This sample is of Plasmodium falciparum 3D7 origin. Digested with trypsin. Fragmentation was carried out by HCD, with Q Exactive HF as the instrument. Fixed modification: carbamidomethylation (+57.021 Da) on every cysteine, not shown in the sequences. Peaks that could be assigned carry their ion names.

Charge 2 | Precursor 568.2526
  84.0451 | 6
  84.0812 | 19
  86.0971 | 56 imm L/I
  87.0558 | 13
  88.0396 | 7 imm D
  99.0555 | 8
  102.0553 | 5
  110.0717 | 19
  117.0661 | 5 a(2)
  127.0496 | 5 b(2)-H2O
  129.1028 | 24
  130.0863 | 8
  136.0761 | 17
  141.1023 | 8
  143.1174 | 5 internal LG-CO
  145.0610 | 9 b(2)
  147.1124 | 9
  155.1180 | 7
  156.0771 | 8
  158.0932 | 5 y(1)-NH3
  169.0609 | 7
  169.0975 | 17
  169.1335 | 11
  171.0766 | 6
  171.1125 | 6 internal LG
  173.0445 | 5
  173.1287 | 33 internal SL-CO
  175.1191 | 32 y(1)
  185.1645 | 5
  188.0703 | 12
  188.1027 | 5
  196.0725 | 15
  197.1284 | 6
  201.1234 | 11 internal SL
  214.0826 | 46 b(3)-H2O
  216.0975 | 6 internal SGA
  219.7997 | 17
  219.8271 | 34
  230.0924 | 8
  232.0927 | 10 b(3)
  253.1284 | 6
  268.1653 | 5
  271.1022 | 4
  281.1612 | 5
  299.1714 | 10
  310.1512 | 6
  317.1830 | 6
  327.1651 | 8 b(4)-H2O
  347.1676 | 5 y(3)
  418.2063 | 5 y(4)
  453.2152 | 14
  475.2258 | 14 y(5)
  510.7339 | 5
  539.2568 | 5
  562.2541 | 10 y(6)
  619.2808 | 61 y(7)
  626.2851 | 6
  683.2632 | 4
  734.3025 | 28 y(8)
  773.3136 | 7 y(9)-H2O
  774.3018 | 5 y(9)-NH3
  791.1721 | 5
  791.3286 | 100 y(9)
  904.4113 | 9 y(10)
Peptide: GSSLGDGSGAGDR
Confidence in the match: 0.99
Other possibilities: none
PTMs: none; Theoretical neutral mass: 1134.4901 Da; Precursor mass error: +0.4 ppm; Bond coverage: 10 of 12; Source protein: Cell division cycle protein 48 homologue, putative (PF3D7_0619400, C6KT34); Location: 590-602; Taxon: Plasmodium falciparum; Order taken from the database: G1-S2, G11-D12